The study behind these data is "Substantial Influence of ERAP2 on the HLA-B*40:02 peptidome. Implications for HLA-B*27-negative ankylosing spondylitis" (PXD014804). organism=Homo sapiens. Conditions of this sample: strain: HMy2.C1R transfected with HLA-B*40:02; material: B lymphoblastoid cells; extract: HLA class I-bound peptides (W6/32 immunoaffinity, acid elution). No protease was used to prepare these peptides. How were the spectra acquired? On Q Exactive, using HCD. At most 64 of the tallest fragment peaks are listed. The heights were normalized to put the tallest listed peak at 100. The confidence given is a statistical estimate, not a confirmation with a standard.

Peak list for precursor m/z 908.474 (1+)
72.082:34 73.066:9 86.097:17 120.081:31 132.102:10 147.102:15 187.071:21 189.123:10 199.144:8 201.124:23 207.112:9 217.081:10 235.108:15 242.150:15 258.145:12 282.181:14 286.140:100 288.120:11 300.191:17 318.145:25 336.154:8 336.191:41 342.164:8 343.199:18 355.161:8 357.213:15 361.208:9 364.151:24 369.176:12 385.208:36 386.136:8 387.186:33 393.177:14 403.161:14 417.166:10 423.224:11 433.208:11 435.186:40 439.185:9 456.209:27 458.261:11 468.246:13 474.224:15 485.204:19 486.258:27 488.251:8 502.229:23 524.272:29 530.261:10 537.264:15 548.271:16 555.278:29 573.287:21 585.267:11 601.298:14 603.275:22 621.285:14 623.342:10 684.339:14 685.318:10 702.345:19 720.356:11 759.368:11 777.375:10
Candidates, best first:
1. GEVVTSFGL - 99%
Calculated mass: 907.4651 Da; Bond coverage: 7 of 8; From protein: DNA polymerase alpha subunit B (POLA2, Q14181); Protein positions: 168-176; Protein's organism: Homo sapiens; Order taken from the database: G1-E2
Fragment annotation:
72.082 34 immonium V
73.066 9 unassigned
86.097 17 immonium L/I
120.081 31 immonium F
132.102 10 y1
147.102 15 unassigned
187.071 21 b2
189.123 10 y2
199.144 8 internal-VV
201.124 23 internal-VT
207.112 9 internal-SF-CO
217.081 10 unassigned
235.108 15 internal-SF
242.150 15 unassigned
258.145 12 a3
282.181 14 internal-VVT-H2O
286.140 100 b3
288.120 11 unassigned
300.191 17 internal-VVT
318.145 25 internal-TSF-H2O
336.154 8 internal-TSF
336.191 41 y3
342.164 8 unassigned
343.199 18 unassigned
355.161 8 unassigned
357.213 15 a4
361.208 9 unassigned
364.151 24 unassigned
369.176 12 unassigned
385.208 36 b4
386.136 8 unassigned
387.186 33 unassigned
393.177 14 internal-TSFG
403.161 14 unassigned
417.166 10 unassigned
423.224 11 y4
433.208 11 unassigned
435.186 40 unassigned
439.185 9 unassigned
456.209 27 unassigned
458.261 11 a5
468.246 13 b5-H2O
474.224 15 unassigned
485.204 19 unassigned
486.258 27 b5
488.251 8 unassigned
502.229 23 unassigned
524.272 29 y5
530.261 10 unassigned
537.264 15 unassigned
548.271 16 unassigned
555.278 29 b6-H2O
573.287 21 b6
585.267 11 unassigned
601.298 14 unassigned
603.275 22 unassigned
621.285 14 unassigned
623.342 10 y6
684.339 14 unassigned
685.318 10 unassigned
702.345 19 b7-H2O
720.356 11 b7
759.368 11 b8-H2O
777.375 10 b8